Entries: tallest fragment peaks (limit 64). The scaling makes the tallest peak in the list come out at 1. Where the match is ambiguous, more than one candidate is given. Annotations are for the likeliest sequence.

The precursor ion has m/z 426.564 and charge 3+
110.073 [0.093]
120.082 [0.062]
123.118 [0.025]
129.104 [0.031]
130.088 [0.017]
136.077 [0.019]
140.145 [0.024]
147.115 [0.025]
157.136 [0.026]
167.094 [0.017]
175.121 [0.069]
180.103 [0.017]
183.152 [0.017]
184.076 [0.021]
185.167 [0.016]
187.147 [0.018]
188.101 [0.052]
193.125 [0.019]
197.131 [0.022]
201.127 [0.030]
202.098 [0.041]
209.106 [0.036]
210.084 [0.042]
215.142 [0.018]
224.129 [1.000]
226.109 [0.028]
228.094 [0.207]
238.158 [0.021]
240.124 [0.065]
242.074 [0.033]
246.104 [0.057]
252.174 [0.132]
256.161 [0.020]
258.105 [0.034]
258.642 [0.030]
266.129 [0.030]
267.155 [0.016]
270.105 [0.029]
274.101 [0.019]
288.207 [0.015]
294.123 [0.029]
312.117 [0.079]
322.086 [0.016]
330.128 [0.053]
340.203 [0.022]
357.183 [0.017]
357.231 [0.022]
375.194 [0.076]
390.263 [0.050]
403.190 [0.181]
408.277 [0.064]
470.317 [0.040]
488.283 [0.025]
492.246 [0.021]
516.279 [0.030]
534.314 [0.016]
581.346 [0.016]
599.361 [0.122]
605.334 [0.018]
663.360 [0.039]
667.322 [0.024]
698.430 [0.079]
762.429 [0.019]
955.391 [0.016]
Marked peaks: 403.190 b4; 599.361 y5-CH4SO; 110.073 Imm-H; 698.430 y6-CH4SO; 375.194 a4; 175.121 y1; 202.098 b4++; 470.317 y4-CH4SO; 663.360 y5; 209.106 b2; 258.642 b5++; 516.279 b5; 266.129 b3; 488.283 a5; 357.231 y3-CH4SO; 762.429 y6; 534.314 y4
Top candidate: HAGHLVEIM[Oxidation]VR (confidence 0.99)
Mods: oxidation on M9
Elemental formula: C55H92N18O15S
Share of listed intensity explained: 27%
Bonds covered: 7 of 10
Organism: Drosophila melanogaster
Neutral mass: 1276.670 Da

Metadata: The specimen is from Drosophila melanogaster. The sample: strain: Schneider 2 (S2) cells; material: cultured cells; medium: Sf-900II serum-free medium. Digestion was done with trypsin.